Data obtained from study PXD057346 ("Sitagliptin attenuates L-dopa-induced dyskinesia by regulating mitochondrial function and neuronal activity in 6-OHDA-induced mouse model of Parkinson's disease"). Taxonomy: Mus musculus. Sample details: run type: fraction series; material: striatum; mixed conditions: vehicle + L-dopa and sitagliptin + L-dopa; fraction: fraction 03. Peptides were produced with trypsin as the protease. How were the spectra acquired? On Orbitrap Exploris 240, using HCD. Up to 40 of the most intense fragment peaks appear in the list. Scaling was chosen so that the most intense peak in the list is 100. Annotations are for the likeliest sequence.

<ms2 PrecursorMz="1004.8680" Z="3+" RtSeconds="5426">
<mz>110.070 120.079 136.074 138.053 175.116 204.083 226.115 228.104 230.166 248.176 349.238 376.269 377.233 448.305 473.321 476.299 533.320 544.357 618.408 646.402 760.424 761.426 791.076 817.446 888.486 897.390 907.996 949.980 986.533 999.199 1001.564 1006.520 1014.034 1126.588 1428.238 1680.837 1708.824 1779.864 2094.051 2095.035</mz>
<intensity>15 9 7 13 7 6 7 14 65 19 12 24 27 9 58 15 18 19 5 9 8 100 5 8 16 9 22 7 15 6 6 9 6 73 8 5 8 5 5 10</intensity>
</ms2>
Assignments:
376.269: y1 +K[TMT6plex]
473.321: y2 +P
544.357: y3 +A
760.424: y5 +SE
817.446: y6 +G
888.486: y7 +A
1001.564: y8 +I
907.996: y16++
1014.034: y18++ +PD
1126.588: y21++ +PGA
377.233: b1 +[TMT6plex]-F
476.299: b2 +V
533.320: b3 +G
646.402: b4 +L
761.426: b5 +D
986.533: b8 +PGA
949.980: b17++
1006.520: b18++ +L
349.238: a1
448.305: a2
618.408: a4
999.199: precursor-NH3+++
226.115: int(PGA)
120.079: imm F
230.166: tag ion
Possible sequences:
- [TMT6plex]-FVGLDPGAPDSTRDGALLIAGSEAPK[TMT6plex] (prob. 0.99)
Mods: a TMT 6/10/11-plex tag on the N-terminus and a TMT 6/10/11-plex tag on K26 | Precursor mass error: -17.0 ppm | Share of listed intensity explained: 80% | Backbone bonds with an ion: 15 of 25 | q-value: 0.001 | Protein: Potassium voltage-gated channel subfamily KQT member 2 (Kcnq2, Q9Z351) | Position in protein: 24-49 | Taxon: Mus musculus | Residues the ladder does not order: P6-A8, P9-D10, S11-L17, S22-E23